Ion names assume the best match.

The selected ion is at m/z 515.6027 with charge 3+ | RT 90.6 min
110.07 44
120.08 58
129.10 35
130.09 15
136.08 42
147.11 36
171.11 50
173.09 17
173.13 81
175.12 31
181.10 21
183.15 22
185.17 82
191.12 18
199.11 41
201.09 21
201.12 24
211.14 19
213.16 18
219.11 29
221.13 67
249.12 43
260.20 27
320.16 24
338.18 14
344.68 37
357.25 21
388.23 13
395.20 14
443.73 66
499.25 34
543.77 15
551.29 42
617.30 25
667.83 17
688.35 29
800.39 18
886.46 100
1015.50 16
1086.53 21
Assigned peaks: 175.12 = y1 | 388.23 = y3 | 551.29 = y4 | 688.35 = y5 | 344.68 = y5^2 | 395.20 = y6^2 | 886.46 = y7 | 443.73 = y7^2 | 1015.50 = y8 | 1086.53 = y9 | 543.77 = y9^2 | 617.30 = y10^2 | 667.83 = y11^2 | 211.14 = b2 | 499.25 = y8-H2O^2 | 183.15 = a2 | 171.11 = int. PT-CO | 173.09 = int. AE-CO | 181.10 = int. PT-H2O | 191.12 = int. FA-CO | 199.11 = int. PT | 201.09 = int. AE | 219.11 = int. FA | 221.13 = int. TF-CO | 249.12 = int. TF | 320.16 = int. TFA | 110.07 = imm. H | 120.08 = imm. F | 136.08 = imm. Y
Ranking: {"LPTFAEPTHYNVR": "secure, 99%"}
Modified residues: none
Chemical formula: C71H105N19O20
Precursor error: +5.1 ppm
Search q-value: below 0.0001
Protein: Puromycin-sensitive aminopeptidase (pam-1, Q4TT88)
Position in protein: 80-92
Protein's organism: Caenorhabditis elegans
Residues whose order the peaks leave open: L1-P2, N11-V12

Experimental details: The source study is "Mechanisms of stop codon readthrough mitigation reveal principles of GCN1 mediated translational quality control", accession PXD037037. Species in the dataset: Caenorhabditis elegans and Homo sapiens. Cleaved with trypsin. Spectra were recorded on Q Exactive HF using HCD fragmentation.